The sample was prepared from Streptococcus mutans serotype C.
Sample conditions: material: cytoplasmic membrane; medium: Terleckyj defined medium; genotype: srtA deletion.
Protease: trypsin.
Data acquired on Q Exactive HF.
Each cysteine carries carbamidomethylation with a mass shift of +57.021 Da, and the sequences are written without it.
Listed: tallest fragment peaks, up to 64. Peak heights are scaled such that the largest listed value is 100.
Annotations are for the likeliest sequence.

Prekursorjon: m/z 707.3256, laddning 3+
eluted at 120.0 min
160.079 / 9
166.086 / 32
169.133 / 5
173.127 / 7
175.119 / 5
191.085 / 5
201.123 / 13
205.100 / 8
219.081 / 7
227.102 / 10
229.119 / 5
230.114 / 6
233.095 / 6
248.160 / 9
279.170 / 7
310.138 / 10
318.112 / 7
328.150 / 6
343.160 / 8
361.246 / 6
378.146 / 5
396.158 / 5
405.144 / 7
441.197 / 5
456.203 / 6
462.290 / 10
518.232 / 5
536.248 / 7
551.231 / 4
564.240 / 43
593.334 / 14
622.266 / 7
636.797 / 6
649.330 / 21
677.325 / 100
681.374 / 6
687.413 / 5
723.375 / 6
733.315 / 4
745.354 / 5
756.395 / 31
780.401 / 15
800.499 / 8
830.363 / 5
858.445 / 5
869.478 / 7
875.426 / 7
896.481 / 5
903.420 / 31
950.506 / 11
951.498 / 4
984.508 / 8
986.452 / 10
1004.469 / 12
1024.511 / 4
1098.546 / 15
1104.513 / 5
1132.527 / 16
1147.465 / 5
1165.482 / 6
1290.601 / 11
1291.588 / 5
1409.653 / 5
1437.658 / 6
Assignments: 166.086 = y1, 279.170 = y2, 564.240 = b4, 677.325 = b5, 903.420 = b7, 1004.469 = b8, 1132.527 = b9, 1290.601 = b11, 1437.658 = b12, 986.452 = b8-H2O, 636.797 = b11-H2O++, 536.248 = a4, 649.330 = a5, 875.426 = a7, 191.085 = int SM-CO, 201.123 = int DL-CO, 219.081 = int SM, 227.102 = int PE, 229.119 = int DL, 230.114 = int TQ, 310.138 = int PET-H2O, 318.112 = int MAD, 328.150 = int PET, 405.144 = int SMAD
Top hit: RDYELPETQTGFSMADLF (0.99)
Calculated mass: 2118.9568 Da; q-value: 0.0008; Protein match: 30S ribosomal protein S1 (rpsA, A0AAX1K3H4); Location: 377-394; Organism: Streptococcus mutans; Specificity: one end was not made by the enzyme